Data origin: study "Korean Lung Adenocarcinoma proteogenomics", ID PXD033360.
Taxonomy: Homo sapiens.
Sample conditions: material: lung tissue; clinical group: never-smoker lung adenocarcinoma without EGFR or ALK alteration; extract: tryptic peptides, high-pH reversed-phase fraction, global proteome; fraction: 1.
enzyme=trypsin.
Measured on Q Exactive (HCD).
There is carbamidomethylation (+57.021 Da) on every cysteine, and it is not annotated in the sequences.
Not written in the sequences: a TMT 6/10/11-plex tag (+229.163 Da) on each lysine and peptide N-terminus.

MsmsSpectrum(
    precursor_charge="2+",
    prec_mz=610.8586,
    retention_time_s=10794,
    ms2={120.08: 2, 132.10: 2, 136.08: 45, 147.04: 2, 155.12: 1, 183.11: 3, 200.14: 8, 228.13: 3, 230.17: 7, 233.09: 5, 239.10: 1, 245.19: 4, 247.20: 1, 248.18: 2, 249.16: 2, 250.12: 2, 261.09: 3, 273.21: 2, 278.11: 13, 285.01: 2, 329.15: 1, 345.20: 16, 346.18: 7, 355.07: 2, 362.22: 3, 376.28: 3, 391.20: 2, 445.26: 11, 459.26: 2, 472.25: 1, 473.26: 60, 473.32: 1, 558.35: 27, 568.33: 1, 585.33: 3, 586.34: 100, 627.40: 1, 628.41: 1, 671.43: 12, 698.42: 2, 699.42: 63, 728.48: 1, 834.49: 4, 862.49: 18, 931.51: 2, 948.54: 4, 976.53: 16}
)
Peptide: DQLIYNLL (firm, 99%)
Modified residues: only the fixed ones
Molecular formula: C54[13C]4H94N11[15N]O16
Theoretical neutral mass: 1219.7015 Da
Share of listed intensity explained: 88%
Bond coverage: 7 of 7
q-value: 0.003
Protein: L-lactate dehydrogenase A chain (LDHA, P00338)
Species: Homo sapiens
Matched peaks: 586.34 [b3], 699.42 [b4], 473.26 [b2], 136.08 [imm Y], 558.35 [a3], 862.49 [b5], 345.20 [b1], 976.53 [b6], 278.11 [YN internal], 671.43 [a4], 445.26 [a2], 200.14 [NL-CO internal], 230.17 [whole tag], 834.49 [a5], 245.19 [y2], 948.54 [a6], 228.13 [NL internal], 391.20 [IYN internal], 250.12 [YN-CO internal], 132.10 [y1], 568.33 [b3-H2O]